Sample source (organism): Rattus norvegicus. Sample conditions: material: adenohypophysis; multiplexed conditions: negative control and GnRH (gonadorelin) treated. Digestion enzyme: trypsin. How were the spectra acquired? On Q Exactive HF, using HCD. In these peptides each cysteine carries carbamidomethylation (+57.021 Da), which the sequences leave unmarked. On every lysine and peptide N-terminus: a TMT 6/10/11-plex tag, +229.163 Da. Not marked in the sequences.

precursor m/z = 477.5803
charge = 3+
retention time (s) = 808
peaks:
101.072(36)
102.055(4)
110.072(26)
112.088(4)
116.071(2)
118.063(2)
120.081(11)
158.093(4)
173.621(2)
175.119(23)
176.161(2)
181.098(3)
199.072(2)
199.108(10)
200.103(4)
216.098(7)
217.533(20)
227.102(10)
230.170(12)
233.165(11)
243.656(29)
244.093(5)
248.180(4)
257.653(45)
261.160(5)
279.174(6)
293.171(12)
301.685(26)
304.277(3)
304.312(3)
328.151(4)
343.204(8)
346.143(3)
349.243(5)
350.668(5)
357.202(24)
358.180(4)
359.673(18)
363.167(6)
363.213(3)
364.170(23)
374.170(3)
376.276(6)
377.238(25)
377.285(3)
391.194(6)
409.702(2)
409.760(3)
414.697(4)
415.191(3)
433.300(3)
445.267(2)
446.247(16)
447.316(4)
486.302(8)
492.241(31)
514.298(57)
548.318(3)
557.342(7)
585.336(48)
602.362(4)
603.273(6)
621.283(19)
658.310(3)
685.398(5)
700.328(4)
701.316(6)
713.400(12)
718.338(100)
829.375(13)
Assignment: FHAQPETSER
Reliability: 0.99
Modifications: only the fixed ones | Calculated monoisotopic mass: 1429.7153 Da | Error: +2.6 ppm | Explained intensity: 73% | Bonds covered: 8 of 9 | Precursor neutral mass: 1429.719 Da | Order not fixed by the main ion series: S8-E9
Peak annotations:
- 718.34: y6
- 514.30: b2
- 585.34: b3
- 257.65: b2++
- 101.07: immonium Q
- 492.24: y4
- 110.07: immonium H
- 377.24: b1
- 357.20: b4++
- 175.12: y1
- 621.28: y5
- 359.67: y6++
- 829.38: y7-NH3
- 230.17: intact tag
- 293.17: b3++
- 713.40: b4
- 120.08: immonium F
- 227.10: internal-PE
- 199.11: internal-PE-CO
- 486.30: a2
- 557.34: a3
- 391.19: y3
- 701.32: y6-NH3
- 603.27: y5-H2O
- 349.24: a1
- 685.40: a4
- 350.67: y6-H2O++
- 328.15: internal-PET
- 200.10: internal-AQ
- 112.09: immonium R-NH3
- 158.09: y1-NH3
- 102.06: immonium E
- 414.70: y7-H2O++
- 700.33: y6-H2O
- 374.17: y3-NH3
- 415.19: y7-NH3++